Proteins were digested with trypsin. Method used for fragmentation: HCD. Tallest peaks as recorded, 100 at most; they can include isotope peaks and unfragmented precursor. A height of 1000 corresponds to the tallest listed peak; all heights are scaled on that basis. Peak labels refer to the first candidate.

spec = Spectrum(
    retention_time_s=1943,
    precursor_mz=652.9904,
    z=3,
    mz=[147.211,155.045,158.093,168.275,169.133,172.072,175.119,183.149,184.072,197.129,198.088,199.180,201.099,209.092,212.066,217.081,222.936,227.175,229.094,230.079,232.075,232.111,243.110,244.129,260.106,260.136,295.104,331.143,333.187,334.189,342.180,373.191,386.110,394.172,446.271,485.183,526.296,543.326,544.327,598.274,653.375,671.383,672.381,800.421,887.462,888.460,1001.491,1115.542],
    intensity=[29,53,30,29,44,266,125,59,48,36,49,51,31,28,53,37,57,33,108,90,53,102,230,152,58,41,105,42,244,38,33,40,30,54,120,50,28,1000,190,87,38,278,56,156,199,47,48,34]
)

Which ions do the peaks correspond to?
y1	175.119
y3	333.187
y4	446.271
y5	543.326
y6	671.383
y7	800.421
y8	887.462
y9	1001.491
y10	1115.542
b2	172.072
b3	243.110
y1-NH3	158.093
y5-NH3	526.296
b2-NH3	155.045
b4-NH3	386.110
b5-NH3	485.183
b6-NH3	598.274
internal IL-CO	199.180
internal NN-CO	201.099
internal SE	217.081
internal IL	227.175
internal NN	229.094
internal AC(cam)	232.075
internal C(cam)V-CO	232.111
internal C(cam)V	260.106
internal AC(cam)V	331.143
internal LNN	342.180
internal C(cam)VI	373.191
y3 M+1	334.189
y5 M+1	544.327
y6 M+1	672.381
y8 M+1	888.460

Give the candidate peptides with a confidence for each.
GNAC(cam)VILNNNSEQPIGTR, near certain

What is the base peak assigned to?
m/z 543.326, ion y5, the last 5 residues (PIGTR), charge 1+.